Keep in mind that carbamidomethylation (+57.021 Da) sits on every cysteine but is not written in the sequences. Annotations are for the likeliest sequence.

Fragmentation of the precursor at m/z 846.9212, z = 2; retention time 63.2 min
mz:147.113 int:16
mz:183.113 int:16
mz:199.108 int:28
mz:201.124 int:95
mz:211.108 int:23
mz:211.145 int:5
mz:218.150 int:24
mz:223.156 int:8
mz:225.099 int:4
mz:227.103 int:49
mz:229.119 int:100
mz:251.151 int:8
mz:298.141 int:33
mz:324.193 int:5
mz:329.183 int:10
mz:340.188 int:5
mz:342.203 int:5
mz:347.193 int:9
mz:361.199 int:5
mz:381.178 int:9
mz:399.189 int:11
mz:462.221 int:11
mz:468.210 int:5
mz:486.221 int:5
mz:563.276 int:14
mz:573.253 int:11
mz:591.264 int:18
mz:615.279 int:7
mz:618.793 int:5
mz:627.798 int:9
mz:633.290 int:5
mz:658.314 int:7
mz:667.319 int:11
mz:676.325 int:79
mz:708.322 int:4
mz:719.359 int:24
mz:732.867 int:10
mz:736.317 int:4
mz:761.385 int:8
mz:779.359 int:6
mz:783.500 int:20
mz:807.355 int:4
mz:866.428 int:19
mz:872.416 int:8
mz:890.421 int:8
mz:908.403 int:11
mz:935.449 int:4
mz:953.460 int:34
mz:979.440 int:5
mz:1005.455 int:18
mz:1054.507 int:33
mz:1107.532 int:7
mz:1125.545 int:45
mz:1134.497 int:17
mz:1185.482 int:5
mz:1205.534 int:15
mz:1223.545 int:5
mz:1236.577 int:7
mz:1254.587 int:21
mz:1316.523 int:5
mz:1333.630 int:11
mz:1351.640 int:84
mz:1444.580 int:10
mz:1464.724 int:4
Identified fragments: 147.113 = y1, 218.150 = y2, 347.193 = y3, 462.221 = y4, 591.264 = y5, 719.359 = y6, 866.428 = y7, 953.460 = y8, 1054.507 = y9, 1125.545 = y10, 563.276 = y10^2, 1254.587 = y11, 627.798 = y11^2, 1351.640 = y12, 676.325 = y12^2, 1464.724 = y13, 732.867 = y13^2, 229.119 = b2, 342.203 = b3, 329.183 = y3-H2O, 573.253 = y5-H2O, 935.449 = y8-H2O, 1107.532 = y10-H2O, 1236.577 = y11-H2O, 618.793 = y11-H2O^2, 1333.630 = y12-H2O, 667.319 = y12-H2O^2, 211.108 = b2-H2O, 324.193 = b3-H2O, 201.124 = a2, 199.108 = int(PE-CO), 211.145 = int(LP), 227.103 = int(PE), 298.141 = int(PEA), 340.188 = int(LPE), 399.189 = int(PEAT), 486.221 = int(PEATS), 633.290 = int(PEATSF)
Call: EVLPEATSFKEDEAK (99%)
Modified residues: none
Calculated mass: 1691.8254 Da
Precursor mass error: +1.4 ppm
Share of listed intensity explained: 80%
Bond coverage: 13 of 14
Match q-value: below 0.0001
Protein match: Ion-translocating oxidoreductase complex subunit G (rnfG, D5RF78)
Protein positions: 48-62
Organism: Fusobacterium nucleatum
Precursor neutral mass: 1691.828 Da

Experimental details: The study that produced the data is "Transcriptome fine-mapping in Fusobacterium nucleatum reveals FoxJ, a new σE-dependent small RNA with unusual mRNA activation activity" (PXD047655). The sample is from Fusobacterium nucleatum subsp. nucleatum ATCC 23726. Conditions of this sample: strain: ATCC 23726; material: cells; genome: NZ_CP028109.1. Peptides were generated by digestion with trypsin. Spectra were acquired by HCD fragmentation; the instrument was Orbitrap Fusion.